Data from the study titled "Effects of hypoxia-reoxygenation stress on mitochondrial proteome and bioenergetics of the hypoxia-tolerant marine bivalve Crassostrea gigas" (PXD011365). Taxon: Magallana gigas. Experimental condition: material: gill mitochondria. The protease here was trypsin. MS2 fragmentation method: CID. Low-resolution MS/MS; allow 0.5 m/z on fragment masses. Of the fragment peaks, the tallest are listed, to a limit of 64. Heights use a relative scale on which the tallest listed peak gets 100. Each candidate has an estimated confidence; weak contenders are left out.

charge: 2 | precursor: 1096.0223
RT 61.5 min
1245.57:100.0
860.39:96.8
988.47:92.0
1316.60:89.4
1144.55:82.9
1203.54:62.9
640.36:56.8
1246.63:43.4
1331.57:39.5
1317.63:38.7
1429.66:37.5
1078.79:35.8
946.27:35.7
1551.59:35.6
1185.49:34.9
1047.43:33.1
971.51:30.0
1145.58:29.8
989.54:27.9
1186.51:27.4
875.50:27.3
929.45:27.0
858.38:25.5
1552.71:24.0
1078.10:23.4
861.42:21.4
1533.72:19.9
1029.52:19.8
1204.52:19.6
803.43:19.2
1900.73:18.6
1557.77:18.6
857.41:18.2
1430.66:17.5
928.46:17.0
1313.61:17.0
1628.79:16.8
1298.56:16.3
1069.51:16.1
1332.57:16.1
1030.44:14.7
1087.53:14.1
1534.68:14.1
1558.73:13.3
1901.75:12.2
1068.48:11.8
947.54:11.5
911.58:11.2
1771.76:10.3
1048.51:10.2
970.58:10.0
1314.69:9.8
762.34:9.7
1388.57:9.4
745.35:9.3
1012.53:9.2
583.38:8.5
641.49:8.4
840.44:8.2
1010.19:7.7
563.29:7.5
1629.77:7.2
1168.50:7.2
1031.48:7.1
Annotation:
* 583.38 = y5
* 640.36 = y6
* 803.43 = y7
* 860.39 = y8
* 988.47 = y9
* 1144.55 = y11
* 1245.57 = y12
* 1316.60 = y13
* 1429.66 = y14
* 1557.77 = y15
* 1628.79 = y16
* 1010.19 = y19^2
* 563.29 = b5
* 762.34 = b7
* 875.50 = b8
* 946.27 = b9
* 1047.43 = b10
* 1203.54 = b12
* 1331.57 = b13
* 1388.57 = b14
* 1551.59 = b15
* 1771.76 = b17
* 1900.73 = b18
* 1069.51 = y10-H2O
* 1298.56 = y13-H2O
* 745.35 = b7-NH3
* 857.41 = b8-H2O
* 858.38 = b8-NH3
* 928.46 = b9-H2O
* 929.45 = b9-NH3
* 1029.52 = b10-H2O
* 1185.49 = b12-H2O
* 1313.61 = b13-H2O
* 1533.72 = b15-H2O
* 641.49 = y6 M+1
* 861.42 = y8 M+1
* 989.54 = y9 M+1
* 1048.51 = b10 M+1
* 1145.58 = y11 M+1
* 1186.51 = b12-H2O M+1
* 1204.52 = b12 M+1
* 1246.63 = y12 M+1
* 1314.69 = b13-H2O M+1
* 1317.63 = y13 M+1
* 1332.57 = b13 M+1
* 1430.66 = y14 M+1
* 1552.71 = b15 M+1
* 1558.73 = y15 M+1
* 1629.77 = y16 M+1
* 1901.75 = b18 M+1
Putative IDs:
- TAENFAQLATGVQGYGYEGSK - 0.99
Monoisotopic mass: 2190.0229 Da | Precursor mass error: +3.2 ppm | Matched intensity: 88% | Bond coverage: 14 of 20 | Observed mass: 2190.030 Da | Order taken from the database: T1-A2, E3-F5, G11-V12, G19-K21